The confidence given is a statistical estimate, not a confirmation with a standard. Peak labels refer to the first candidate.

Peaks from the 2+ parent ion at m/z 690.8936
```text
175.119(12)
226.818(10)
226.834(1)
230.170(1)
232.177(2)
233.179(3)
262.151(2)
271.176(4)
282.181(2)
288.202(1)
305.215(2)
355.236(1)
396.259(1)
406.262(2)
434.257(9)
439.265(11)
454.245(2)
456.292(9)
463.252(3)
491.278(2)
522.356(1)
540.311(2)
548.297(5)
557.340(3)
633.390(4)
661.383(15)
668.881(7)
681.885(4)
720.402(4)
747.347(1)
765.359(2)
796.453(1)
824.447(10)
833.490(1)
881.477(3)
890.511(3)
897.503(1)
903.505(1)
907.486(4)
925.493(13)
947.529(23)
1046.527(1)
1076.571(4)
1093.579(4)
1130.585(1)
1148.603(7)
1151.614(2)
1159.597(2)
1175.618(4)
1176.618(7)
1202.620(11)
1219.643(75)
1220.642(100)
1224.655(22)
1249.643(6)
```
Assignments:
175.119,y1
271.176,y2-NH3
282.181,PAL internal
288.202,y2
305.215,whole tag
406.262,a1
434.257,b1
439.265,y4-NH3
456.292,y4
491.278,b2
540.311,y5-NH3
548.297,b3
557.340,y5
633.390,a4
661.383,b4
681.885,prec-H2O²⁺
720.402,y6
796.453,a5
824.447,b5
833.490,y7
890.511,y8
897.503,a6
907.486,b6-H2O
925.493,b6
947.529,y9
1093.579,b8
Best candidate: [TMTpro]-EGGIYTPALR
Match confidence: very high
Modified residues: a TMTpro tag on the N-terminus
Chemical formula: C56[13C]7H102N14[15N]2O18
Explained intensity: 35%
Bonds covered: 8 of 9
Neutral mass: 1379.773 Da
Order taken from the database: P7-A8

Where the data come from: Proteins were proteolysed with trypsin. Instrument: Orbitrap Fusion Lumos.